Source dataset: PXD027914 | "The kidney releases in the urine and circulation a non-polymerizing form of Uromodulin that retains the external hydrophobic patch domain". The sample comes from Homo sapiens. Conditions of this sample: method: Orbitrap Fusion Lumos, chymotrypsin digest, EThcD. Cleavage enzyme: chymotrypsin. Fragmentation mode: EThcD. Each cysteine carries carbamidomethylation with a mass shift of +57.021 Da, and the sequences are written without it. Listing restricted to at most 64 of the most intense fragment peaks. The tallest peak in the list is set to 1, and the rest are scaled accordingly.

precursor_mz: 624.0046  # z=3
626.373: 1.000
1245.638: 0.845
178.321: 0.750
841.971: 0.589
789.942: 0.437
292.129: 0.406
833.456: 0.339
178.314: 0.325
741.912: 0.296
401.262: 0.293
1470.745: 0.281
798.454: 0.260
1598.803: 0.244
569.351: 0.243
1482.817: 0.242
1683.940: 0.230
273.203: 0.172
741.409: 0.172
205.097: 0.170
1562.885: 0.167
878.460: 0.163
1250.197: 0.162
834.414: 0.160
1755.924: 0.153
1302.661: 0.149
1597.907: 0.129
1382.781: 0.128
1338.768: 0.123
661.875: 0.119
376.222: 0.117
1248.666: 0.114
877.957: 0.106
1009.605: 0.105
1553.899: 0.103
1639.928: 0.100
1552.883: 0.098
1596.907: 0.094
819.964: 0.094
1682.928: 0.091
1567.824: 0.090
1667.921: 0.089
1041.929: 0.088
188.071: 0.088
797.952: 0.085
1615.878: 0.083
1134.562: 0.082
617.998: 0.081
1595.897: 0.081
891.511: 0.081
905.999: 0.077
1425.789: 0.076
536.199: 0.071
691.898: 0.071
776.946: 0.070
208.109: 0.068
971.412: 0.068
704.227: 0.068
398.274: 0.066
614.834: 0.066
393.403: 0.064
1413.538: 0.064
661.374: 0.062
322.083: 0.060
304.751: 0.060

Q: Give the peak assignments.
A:
* 205.10 = y1+ +W
* 292.13 = y2+ +S
* 834.41 = y7+
* 1245.64 = z11+
* 1302.66 = z12+ +G
* 1470.75 = z14+ +AP
* 1598.80 = z15+ +Q
* 877.96 = z16++ +R
* 661.37 = b12++
* 789.94 = b15++ +SGI
* 833.46 = b16++ +S
* 273.20 = c2+ +VR
* 401.26 = c3+ +Q
* 569.35 = c5+ +AP
* 626.37 = c6+ +G
* 1338.77 = c12+
* 1425.79 = c13+ +S
* 1482.82 = c14+ +G
* 741.91 = c14++
* 1595.90 = c15+ +I
* 798.45 = c15++
* 1682.93 = c16+ +S
* 841.97 = c16++
* 1755.92 = z16+H+
* 618.00 = prec-H2O+++
* 878.46 = z16++ isotope
* 1596.91 = c15+ isotope
* 1597.91 = c15+ 2nd isotope

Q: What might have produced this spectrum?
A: VRQAPGKGLEWVSGISW [almost certain, 99%]

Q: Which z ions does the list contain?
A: z11, z12, z14, z15 and z16.

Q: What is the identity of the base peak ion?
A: Assignment for m/z 626.373: c6+, i.e. the first 6 residues (VRQAPG), charge 1+.